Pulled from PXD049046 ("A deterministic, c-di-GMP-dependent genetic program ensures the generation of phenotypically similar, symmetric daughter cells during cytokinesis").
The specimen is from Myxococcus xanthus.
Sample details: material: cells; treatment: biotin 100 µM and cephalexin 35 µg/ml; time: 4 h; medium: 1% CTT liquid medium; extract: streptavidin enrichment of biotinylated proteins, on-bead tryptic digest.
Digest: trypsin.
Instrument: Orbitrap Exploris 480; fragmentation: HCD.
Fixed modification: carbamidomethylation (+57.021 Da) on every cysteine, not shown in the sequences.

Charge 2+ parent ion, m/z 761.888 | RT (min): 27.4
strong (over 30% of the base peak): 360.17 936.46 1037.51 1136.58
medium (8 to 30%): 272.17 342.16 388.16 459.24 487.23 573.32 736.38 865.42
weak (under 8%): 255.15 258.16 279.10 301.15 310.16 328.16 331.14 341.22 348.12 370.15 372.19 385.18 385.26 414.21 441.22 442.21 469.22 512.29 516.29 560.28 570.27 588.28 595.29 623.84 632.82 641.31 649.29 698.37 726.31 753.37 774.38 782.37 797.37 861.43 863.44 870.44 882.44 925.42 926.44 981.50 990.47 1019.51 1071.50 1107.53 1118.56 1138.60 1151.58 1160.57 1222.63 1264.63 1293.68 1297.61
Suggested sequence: TQAALLQAMQEYR - good, 90%
PTMs: none
Formula: C65H107N19O21S
Monoisotopic mass: 1521.7610 Da
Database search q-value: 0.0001
Measured neutral mass: 1521.761 Da
Order taken from the database: T1-Q2, Q10-R13
Assignments: 595.29 -> y4; 726.31 -> y5; 797.37 -> y6; 925.42 -> y7; 1151.58 -> y9; 1222.63 -> y10; 1293.68 -> y11; 301.15 -> b3; 372.19 -> b4; 753.37 -> precursor-NH3^2